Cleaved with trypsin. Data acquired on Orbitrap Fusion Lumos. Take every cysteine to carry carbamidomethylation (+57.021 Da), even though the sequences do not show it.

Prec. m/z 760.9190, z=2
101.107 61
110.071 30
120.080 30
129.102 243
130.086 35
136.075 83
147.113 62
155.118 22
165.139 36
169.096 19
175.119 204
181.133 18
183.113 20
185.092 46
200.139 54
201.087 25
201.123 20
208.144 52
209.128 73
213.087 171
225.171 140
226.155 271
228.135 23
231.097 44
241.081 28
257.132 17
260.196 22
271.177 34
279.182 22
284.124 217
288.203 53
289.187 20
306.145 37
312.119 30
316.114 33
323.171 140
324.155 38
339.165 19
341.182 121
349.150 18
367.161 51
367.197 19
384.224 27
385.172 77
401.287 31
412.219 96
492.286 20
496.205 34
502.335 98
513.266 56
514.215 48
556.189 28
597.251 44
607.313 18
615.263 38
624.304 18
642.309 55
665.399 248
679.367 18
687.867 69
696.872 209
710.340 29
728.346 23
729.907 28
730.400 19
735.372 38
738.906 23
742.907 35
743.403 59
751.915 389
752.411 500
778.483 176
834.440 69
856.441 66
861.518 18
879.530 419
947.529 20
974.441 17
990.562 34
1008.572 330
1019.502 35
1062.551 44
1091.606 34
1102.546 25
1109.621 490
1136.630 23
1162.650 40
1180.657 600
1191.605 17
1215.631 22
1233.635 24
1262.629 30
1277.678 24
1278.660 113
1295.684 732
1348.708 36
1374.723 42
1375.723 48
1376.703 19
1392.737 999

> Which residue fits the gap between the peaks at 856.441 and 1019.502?
Spacing 163.061 -> tyrosine (Y), residue mass 163.063.

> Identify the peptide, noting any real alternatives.
KPDATETLYTLIR [very high, 99%]

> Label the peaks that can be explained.
| m/z | ion |
|---|---|
| 175.119 | y(1) +R |
| 288.203 | y(2) +I |
| 401.287 | y(3) +L |
| 502.335 | y(4) +T |
| 665.399 | y(5) +Y |
| 778.483 | y(6) +L |
| 879.530 | y(7) +T |
| 1008.572 | y(8) +E |
| 1109.621 | y(9) +T |
| 1180.657 | y(10) +A |
| 1295.684 | y(11) +D |
| 1392.737 | y(12) +P |
| 696.872 | y(12)++ |
| 226.155 | b(2) +KP |
| 341.182 | b(3) +D |
| 412.219 | b(4) +A |
| 513.266 | b(5) +T |
| 642.309 | b(6) +E |
| 856.441 | b(8) +TL |
| 1019.502 | b(9) +Y |
| 1233.635 | b(11) +TL |
| 271.177 | y(2)-NH3 |
| 861.518 | y(7)-H2O |
| 990.562 | y(8)-H2O |
| 1091.606 | y(9)-H2O |
| 1162.650 | y(10)-H2O |
| 1277.678 | y(11)-H2O |
| 1278.660 | y(11)-NH3 |
| 1374.723 | y(12)-H2O |
| 687.867 | y(12)-H2O++ |
| 208.144 | b(2)-H2O |
| 209.128 | b(2)-NH3 |
| 323.171 | b(3)-H2O |
| 324.155 | b(3)-NH3 |
| 624.304 | b(6)-H2O |
| 1102.546 | b(10)-H2O |
| 1215.631 | b(11)-H2O |
| 101.107 | a(1) |
| 384.224 | a(4) |
| 751.915 | precursor-H2O++ |
| 752.411 | precursor-NH3++ |
| 185.092 | internal PD-CO |
| 213.087 | internal PD |
| 231.097 | internal TE |
| 284.124 | internal PDA |
| 385.172 | internal PDAT |
| 514.215 | internal PDATE |
| 615.263 | internal PDATET |
| 136.075 | imm(Y) |
| 1375.723 | y(12)-H2O M+1 |
Looks chimeric with: EEAEDIVQDTMIK [z=2] - y(1) 147.113, y(2) 260.196, y(4) 492.286, y(5) 607.313, y(6) 735.372, y(7) 834.440, y(8) 947.529, y(9) 1062.551, y(11) 1262.629